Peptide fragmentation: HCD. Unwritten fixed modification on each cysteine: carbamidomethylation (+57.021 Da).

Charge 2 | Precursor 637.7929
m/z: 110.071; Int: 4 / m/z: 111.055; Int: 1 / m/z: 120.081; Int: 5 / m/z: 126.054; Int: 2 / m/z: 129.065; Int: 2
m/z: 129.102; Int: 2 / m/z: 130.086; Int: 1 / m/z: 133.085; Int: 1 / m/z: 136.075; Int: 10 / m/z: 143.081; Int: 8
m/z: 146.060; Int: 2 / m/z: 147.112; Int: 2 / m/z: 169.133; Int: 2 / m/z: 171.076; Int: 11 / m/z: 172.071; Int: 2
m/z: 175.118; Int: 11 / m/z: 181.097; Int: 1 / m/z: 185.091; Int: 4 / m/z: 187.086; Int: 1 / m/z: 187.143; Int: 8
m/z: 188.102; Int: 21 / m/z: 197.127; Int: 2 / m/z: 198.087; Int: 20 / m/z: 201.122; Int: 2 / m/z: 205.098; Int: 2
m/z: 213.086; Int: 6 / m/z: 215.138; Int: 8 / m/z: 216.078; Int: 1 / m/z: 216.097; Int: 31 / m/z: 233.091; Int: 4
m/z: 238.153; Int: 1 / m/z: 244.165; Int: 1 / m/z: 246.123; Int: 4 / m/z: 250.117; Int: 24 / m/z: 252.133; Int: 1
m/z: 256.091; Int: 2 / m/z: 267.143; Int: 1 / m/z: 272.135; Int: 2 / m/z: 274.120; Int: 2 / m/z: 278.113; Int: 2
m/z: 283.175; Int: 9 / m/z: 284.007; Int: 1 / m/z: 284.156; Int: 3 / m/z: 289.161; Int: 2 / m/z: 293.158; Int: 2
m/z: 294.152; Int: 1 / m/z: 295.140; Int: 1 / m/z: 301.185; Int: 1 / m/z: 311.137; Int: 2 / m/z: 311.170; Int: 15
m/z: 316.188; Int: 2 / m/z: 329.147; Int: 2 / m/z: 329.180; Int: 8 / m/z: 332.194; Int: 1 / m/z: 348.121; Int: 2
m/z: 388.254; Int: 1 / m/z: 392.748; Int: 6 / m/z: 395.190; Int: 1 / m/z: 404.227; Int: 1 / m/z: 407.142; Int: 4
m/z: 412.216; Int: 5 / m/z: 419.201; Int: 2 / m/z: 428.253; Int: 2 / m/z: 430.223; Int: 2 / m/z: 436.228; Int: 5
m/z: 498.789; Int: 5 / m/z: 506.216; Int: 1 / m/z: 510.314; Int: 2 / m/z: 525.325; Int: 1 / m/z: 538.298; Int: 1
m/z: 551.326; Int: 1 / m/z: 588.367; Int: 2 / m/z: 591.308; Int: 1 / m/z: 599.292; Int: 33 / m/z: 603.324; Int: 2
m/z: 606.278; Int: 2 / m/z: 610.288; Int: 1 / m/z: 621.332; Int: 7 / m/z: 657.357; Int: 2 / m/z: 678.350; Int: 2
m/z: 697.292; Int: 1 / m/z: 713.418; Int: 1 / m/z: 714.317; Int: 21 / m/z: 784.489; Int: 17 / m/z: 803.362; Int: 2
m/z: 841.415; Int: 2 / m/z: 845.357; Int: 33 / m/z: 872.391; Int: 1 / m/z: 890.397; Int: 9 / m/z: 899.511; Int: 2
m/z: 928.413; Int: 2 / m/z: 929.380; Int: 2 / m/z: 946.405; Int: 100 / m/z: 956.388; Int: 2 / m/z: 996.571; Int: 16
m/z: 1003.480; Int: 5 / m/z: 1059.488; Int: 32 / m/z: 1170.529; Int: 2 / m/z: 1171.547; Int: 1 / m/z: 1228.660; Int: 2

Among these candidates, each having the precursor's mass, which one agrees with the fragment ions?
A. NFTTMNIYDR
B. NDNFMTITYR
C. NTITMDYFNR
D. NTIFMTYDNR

Answer: C (NTITMDYFNR).

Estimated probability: 99%
Fragment assignments: 120.081 -> Imm-F, 136.075 -> Imm-Y, 175.118 -> y1, 187.143 -> TI-CO internal, 188.102 -> a2, 197.127 -> TI-H2O internal, 198.087 -> b2-H2O, 215.138 -> TI internal, 216.097 -> b2, 272.135 -> y2-NH3, 289.161 -> y2, 301.185 -> a3, 311.137 -> YF internal, 311.170 -> b3-H2O, 316.188 -> TIT internal, 329.180 -> b3, 348.121 -> TMD internal, 412.216 -> b4-H2O, 419.201 -> y3-NH3, 430.223 -> b4, 436.228 -> y3, 599.292 -> y4, 697.292 -> y5-NH3, 714.317 -> y5, 845.357 -> y6, 929.380 -> y7-NH3, 946.405 -> y7, 1059.488 -> y8